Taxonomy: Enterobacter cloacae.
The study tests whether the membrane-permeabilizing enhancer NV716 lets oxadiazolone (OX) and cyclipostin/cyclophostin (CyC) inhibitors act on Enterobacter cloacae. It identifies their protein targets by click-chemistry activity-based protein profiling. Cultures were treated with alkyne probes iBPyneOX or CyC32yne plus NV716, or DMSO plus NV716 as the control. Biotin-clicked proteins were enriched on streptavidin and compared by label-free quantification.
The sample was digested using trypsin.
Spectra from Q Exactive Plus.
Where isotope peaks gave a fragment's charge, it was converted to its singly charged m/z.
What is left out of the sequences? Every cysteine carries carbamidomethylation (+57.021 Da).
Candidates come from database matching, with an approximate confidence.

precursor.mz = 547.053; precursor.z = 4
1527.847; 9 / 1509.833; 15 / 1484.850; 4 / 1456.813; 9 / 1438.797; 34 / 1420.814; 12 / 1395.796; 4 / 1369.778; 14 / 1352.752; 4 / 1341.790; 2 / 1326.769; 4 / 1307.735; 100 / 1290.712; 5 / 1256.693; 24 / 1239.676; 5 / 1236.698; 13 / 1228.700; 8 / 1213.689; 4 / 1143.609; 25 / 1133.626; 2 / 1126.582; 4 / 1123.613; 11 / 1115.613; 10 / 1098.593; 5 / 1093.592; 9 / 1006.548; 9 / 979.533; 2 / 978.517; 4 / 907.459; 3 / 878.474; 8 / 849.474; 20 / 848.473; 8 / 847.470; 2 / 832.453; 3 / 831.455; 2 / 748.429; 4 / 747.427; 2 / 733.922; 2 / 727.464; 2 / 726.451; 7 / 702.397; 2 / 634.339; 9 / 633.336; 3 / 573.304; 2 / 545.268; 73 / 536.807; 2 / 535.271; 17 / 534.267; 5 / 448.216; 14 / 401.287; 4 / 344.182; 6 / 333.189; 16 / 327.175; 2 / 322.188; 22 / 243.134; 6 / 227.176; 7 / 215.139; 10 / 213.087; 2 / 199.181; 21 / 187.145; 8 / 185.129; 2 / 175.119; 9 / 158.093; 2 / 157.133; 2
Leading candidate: [+43.0058]-LYRPFSAKHLLSALPDSAR
Conf.: more likely than not
Lower-ranked matches: LYRPFSAK[+43.0058]HLLSALPDSAR, less likely
The doubt is over which residue is modified.
Protein: Pyruvate-flavodoxin oxidoreductase (nifJ, A0A7H8UJY2)
Peak annotations under the best match: 157.133 = int. AL-CO | 158.093 = y1-NH3 | 175.119 = y1 | 185.129 = int. AL | 199.181 = int. LL-CO | 213.087 = int. PD | 227.176 = int. LL | 333.189 = y3 | 448.216 = y4 | 545.268 = y5 | 1006.548 = b8 | 1115.613 = a9 | 1126.582 = b9-NH3 | 1143.609 = b9 | 1228.700 = a10 | 1239.676 = b10-NH3 | 1256.693 = b10 | 1290.712 = y12-NH3 | 1307.735 = y12 | 1341.790 = a11 | 1352.752 = b11-NH3 | 1369.778 = b11 | 1438.797 = b12-H2O | 1456.813 = b12 | 1509.833 = b13-H2O | 1527.847 = b13